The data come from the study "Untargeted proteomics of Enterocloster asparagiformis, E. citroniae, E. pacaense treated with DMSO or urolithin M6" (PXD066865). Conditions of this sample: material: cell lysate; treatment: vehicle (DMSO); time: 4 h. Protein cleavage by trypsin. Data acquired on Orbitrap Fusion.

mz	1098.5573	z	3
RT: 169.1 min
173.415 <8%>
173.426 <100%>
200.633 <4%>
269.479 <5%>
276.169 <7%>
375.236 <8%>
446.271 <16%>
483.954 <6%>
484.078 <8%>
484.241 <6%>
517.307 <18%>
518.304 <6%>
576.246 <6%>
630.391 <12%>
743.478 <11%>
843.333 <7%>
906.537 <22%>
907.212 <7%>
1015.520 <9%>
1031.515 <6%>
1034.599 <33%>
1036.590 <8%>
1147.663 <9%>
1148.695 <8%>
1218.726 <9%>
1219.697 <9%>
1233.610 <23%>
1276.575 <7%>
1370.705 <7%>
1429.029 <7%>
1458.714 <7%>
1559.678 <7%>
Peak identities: 276.169 = y2 +TR, 375.236 = y3 +V, 446.271 = y4 +A, 517.307 = y5 +A, 630.391 = y6 +L, 743.478 = y7 +I, 906.537 = y8 +Y, 1034.599 = y9 +Q, 1218.726 = y11 +AI, 1015.520 = b11, 1233.610 = b13 +FA
Best match: KLATSVGDEGGFAPDLGSDEEAIQYILAAVTR
Match confidence: high
Cleavages seen: 11 of 31
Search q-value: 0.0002
From protein: Enolase (eno, A0A3E2VNE7)
Position in protein: 199-230
Organism: Enterocloster citroniae
Neutral mass: 3292.650 Da
Order not shown by the fragments: K1-G11, F12-A13, P14-E21, A22-I23, T31-R32